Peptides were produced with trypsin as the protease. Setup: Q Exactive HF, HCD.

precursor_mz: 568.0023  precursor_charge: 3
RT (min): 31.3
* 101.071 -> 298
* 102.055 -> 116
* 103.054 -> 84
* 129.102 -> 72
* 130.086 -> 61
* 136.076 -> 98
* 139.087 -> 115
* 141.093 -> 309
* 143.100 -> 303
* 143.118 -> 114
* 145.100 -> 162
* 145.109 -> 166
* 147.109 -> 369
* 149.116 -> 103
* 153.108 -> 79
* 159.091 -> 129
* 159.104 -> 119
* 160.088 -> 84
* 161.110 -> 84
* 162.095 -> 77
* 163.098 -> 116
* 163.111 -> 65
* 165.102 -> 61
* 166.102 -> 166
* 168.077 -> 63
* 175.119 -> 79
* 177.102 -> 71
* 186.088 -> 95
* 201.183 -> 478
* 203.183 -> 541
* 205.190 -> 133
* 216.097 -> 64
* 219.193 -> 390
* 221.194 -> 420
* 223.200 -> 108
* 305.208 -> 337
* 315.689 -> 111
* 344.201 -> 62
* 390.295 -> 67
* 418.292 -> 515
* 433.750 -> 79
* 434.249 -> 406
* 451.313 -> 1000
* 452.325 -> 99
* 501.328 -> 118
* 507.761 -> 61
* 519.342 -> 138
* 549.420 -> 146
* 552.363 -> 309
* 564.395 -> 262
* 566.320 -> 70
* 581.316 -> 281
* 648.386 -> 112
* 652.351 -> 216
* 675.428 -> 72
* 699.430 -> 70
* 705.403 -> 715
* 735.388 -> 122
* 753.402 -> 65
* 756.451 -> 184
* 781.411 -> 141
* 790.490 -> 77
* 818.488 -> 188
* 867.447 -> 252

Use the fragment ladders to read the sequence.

With a charge of 3+, the precursor at m/z 568.0023 amounts to 1700.985 Da as a neutral molecule.

Reading the y ions from the C-terminus, with water plus a proton (19.018) as the start:
y1 451.313: +432.295 = K(+304.21)
y2 552.363: +101.050 = T
y3 699.430: +147.067 = F
y4 756.451: +57.021 = G
Delta (MH+ - last y): 945.54 = a stretch that the mass alone does not identify

b ions: N-terminus first, starting mass one proton (1.007):
b1 418.292: +417.285 = L/I with the terminal +304.21
b2 519.342: +101.050 = T
b3 648.386: +129.044 = E
b4 705.403: +57.017 = G
b5 818.488: +113.085 = L/I

Given the precursor mass, the b ion at 818.488 and the y ion at 756.451 break bonds that are 128.06 apart: Q

For the matched peptide, [iTRAQ8plex]-LTEGIQGFTK[iTRAQ8plex], the calculated mass is 1700.992 Da. Telling L from I takes more than these masses.

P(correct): 99%
Peak identities: immonium Q (101.071), immonium E (102.055), whole tag (305.208), a1 (390.295), b1 (418.292), y5-H2O++ (433.750), y5-NH3++ (434.249), y1 (451.313), b2-H2O (501.328), b2 (519.342), y2 (552.363), b3 (648.386), y3 (699.430), b4 (705.403), y4 (756.451), a5 (790.490), b5 (818.488)